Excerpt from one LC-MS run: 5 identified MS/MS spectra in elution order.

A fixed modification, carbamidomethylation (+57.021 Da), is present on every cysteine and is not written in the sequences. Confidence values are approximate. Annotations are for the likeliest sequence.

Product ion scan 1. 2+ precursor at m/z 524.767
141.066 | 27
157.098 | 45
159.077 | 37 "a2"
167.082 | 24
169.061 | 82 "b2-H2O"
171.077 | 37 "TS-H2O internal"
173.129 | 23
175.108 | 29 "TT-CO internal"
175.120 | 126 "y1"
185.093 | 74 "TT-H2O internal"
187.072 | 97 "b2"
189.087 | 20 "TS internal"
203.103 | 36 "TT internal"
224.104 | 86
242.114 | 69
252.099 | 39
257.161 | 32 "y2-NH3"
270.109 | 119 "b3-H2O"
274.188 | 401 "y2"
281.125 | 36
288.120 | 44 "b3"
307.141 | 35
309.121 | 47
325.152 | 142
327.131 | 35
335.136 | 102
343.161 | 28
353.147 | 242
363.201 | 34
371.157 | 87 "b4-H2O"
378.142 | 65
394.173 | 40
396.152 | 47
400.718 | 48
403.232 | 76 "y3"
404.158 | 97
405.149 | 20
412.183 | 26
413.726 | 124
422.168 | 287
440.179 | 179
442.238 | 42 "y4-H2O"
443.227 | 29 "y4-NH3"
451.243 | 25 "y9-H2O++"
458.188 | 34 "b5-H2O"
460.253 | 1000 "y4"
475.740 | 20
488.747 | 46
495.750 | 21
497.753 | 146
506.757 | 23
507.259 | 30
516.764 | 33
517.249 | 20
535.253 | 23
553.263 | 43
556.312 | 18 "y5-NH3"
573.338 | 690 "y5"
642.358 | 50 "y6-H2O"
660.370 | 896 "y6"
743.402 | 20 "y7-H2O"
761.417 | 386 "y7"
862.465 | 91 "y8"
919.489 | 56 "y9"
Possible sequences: {"EGTTSLGEVR": 0.99}

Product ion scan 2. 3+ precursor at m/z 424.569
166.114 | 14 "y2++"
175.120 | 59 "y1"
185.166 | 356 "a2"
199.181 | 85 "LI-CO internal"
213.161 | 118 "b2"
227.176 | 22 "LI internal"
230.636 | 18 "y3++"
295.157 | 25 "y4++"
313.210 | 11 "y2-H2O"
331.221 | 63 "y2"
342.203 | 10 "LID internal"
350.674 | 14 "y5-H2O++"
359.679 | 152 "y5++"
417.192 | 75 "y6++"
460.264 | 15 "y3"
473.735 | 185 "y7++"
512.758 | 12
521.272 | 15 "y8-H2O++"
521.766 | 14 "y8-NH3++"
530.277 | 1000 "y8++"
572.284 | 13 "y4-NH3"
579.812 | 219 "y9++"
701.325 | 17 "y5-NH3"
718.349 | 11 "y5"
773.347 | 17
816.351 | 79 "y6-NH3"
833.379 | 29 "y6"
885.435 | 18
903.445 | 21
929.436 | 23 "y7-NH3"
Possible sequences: {"LVLIDEEERR": 0.99}

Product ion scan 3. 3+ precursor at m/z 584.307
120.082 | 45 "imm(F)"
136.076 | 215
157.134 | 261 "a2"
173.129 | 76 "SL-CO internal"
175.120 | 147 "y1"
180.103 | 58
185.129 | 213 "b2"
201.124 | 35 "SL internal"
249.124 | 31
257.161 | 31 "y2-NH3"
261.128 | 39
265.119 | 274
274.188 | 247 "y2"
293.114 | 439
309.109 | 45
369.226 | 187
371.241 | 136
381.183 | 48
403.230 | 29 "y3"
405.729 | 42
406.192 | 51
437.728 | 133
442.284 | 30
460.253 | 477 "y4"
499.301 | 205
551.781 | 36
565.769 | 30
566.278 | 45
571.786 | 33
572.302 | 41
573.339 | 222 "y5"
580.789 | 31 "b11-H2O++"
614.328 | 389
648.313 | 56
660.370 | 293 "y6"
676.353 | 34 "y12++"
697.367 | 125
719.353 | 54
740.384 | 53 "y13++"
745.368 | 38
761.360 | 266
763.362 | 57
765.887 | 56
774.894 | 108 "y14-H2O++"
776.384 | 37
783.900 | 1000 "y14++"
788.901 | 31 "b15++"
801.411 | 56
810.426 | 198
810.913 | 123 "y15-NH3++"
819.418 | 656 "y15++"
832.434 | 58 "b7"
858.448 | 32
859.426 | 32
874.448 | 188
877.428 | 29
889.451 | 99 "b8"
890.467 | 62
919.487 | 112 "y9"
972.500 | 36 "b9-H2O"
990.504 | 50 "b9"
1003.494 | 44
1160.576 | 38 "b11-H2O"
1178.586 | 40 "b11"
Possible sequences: {"IASQRFEGTTSLGEVR": 0.99}
Looks chimeric with: YEIM[Oxidation]DGAPVR, charge 2, m/z 583.78; its peaks: 293.114 (b2); 371.241 (y3); 499.301 (y5); 614.328 (y6); 761.360 (y7); 874.448 (y8); 1003.494 (y9)

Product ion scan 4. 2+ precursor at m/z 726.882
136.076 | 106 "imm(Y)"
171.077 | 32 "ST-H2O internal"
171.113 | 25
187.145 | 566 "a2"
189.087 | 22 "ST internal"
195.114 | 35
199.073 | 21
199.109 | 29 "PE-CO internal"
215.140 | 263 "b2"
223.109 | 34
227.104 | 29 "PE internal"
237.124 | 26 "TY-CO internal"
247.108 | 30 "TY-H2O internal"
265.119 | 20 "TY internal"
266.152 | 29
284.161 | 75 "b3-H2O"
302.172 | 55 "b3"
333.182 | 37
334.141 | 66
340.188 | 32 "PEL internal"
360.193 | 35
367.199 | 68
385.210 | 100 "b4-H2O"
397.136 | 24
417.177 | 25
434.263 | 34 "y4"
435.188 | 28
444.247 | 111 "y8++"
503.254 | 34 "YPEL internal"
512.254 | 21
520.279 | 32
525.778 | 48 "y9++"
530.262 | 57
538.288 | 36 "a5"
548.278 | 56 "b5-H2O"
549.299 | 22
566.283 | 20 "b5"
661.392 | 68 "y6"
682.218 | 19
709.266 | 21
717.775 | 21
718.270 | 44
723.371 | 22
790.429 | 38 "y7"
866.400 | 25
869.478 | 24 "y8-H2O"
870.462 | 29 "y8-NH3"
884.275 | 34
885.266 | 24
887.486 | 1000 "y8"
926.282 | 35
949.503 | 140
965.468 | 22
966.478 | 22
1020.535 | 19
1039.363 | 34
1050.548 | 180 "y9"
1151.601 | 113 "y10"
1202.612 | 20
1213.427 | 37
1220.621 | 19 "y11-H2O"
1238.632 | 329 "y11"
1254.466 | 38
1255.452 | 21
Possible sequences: {"TLSTYPELNSSIK": 0.99}

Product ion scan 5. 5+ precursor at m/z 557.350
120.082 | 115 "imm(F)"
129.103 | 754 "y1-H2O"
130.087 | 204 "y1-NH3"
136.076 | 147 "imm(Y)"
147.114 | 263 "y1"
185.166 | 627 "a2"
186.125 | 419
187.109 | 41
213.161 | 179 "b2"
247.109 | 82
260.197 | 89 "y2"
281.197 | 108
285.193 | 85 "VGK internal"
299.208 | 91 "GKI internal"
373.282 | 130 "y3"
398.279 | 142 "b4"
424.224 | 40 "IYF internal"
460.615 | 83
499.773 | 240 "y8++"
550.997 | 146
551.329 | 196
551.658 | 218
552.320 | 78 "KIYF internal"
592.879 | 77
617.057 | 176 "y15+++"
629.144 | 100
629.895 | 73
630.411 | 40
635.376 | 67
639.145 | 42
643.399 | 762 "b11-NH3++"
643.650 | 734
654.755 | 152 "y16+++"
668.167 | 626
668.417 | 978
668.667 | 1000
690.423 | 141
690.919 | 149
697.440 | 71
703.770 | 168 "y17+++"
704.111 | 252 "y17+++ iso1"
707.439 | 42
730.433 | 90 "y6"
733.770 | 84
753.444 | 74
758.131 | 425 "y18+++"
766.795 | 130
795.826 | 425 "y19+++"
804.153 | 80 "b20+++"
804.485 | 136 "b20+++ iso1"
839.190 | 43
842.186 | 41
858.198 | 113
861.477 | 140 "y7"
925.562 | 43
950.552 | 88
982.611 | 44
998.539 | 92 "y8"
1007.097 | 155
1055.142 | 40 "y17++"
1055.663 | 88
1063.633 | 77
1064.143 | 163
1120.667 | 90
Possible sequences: {"IVGKIYFLLVRIKIKHMEIDIIK": 0.99}

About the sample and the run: In terms of species, the sample is from Homo sapiens. The fragmentation method was HCD.